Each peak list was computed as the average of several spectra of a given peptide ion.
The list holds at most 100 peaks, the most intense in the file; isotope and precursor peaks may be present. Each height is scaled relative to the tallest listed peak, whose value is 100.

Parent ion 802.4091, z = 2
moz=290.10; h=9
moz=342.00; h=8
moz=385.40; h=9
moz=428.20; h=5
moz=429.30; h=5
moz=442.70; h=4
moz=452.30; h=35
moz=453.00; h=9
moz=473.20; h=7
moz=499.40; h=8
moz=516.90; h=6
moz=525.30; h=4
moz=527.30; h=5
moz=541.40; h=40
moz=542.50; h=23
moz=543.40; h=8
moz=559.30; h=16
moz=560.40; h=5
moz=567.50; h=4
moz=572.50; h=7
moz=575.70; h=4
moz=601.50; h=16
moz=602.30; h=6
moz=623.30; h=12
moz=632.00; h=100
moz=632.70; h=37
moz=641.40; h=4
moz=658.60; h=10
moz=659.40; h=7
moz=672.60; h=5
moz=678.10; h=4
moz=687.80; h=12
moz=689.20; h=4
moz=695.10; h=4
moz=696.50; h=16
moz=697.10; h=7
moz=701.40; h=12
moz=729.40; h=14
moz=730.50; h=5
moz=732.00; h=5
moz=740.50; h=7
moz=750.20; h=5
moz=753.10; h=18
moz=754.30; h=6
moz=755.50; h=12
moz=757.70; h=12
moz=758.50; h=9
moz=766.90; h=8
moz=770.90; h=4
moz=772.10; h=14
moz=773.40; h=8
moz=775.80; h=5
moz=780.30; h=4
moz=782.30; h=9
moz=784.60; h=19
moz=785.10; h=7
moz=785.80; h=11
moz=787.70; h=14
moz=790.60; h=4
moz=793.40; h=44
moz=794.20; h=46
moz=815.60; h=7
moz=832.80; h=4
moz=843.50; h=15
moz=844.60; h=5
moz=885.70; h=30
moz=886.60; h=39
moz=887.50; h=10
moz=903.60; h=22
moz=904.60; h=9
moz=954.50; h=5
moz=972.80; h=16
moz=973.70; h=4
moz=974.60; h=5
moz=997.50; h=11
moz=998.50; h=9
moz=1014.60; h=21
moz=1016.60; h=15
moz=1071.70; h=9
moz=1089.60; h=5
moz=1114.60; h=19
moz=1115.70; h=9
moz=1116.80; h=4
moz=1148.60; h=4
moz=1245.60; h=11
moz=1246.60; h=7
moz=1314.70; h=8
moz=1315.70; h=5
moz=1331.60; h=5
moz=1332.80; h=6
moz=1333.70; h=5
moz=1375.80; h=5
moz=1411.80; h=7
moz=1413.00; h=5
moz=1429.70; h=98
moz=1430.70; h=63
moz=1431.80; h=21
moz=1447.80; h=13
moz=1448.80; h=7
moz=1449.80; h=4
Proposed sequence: VLEMVEAGSELRDR
Confidence: very strong
Modifications: none
Elemental formula: C66H114N20O24S
Theoretical neutral mass: 1602.8036 Da
Backbone bonds with an ion: 9 of 13
Protein's organism: Escherichia coli
Stretches of unproven order: A7-E10, L11-R12
What each peak is: 290.10 y2 +DR, 559.30 y4 +LR, 903.60 y8, 452.30 y8++, 516.90 y9++ +E, 632.00 y11++ +MV, 696.50 y12++ +E, 753.10 y13++ +L, 342.00 b3 +VLE, 473.20 b4 +M, 572.50 b5 +V, 701.40 b6 +E, 1314.70 b12, 1429.70 b13 +D, 428.20 y3-H2O, 429.30 y3-NH3, 541.40 y4-H2O, 1114.60 y10-NH3, 1245.60 y11-NH3, 1411.80 b13-H2O, 793.40 parent-H2O++, 560.40 y4 isotope, 904.60 y8 isotope, 1115.70 y10-NH3 isotope, 1246.60 y11-NH3 isotope, 1315.70 b12 isotope, 1413.00 b13-H2O isotope, 1430.70 b13 isotope

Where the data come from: Source organism: Escherichia coli. The method of fragmentation was CID. MS2 resolution: low (0.5 m/z tolerance).